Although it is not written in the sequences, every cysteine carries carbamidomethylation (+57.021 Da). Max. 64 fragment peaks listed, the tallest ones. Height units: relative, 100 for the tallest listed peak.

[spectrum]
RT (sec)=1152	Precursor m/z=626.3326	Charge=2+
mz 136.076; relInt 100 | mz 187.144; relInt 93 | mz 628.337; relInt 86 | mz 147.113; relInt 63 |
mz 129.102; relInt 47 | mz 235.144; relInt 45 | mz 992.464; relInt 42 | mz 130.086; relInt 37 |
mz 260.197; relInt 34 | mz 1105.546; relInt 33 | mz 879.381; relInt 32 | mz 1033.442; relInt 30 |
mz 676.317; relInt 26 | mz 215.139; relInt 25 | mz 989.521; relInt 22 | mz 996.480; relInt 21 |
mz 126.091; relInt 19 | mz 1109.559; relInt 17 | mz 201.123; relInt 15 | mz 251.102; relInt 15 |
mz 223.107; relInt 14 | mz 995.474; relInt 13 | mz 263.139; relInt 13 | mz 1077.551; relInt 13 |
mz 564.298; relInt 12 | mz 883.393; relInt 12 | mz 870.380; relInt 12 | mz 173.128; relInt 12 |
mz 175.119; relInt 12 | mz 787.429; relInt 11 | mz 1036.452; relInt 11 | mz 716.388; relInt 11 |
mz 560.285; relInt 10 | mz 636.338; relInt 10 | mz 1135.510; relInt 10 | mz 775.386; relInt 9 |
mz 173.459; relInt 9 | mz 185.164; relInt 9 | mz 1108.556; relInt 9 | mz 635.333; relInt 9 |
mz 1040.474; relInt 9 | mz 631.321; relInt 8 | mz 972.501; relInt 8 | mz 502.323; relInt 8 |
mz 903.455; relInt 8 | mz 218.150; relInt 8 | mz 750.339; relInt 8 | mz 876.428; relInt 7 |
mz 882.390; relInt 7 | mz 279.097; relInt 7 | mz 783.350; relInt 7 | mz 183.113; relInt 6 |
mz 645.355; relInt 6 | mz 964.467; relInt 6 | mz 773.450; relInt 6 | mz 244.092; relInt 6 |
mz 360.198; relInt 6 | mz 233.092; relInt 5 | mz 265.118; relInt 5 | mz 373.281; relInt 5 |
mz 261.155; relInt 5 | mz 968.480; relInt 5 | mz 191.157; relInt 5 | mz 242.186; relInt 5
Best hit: YVTDRDEILK
Probability: 99%
Other candidates: none found
Modifications: none
Calculated mass: 1250.6507 Da
Error: -0.0 ppm
Backbone bonds with an ion: 6 of 9
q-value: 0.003
Fragment assignments: {"129.102": "y(1)-H2O", "130.086": "y(1)-NH3", "136.076": "Imm-Y", "147.113": "y(1)", "235.144": "a(2)", "242.186": "y(2)-H2O", "260.197": "y(2)", "263.139": "b(2)", "373.281": "y(3)", "502.323": "y(4)", "750.339": "b(6)", "773.450": "y(6)", "879.381": "b(7)", "964.467": "a(8)", "972.501": "y(8)-NH3", "989.521": "y(8)", "992.464": "b(8)", "1077.551": "a(9)", "1105.546": "b(9)"}

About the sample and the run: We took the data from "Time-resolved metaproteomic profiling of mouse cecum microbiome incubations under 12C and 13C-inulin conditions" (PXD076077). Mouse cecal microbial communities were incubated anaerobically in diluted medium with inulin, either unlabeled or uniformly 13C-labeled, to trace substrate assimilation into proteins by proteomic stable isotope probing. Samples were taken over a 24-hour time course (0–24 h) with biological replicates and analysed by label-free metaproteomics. Cleaved with trypsin. Precursors were fragmented using HCD; instrument: Orbitrap Fusion.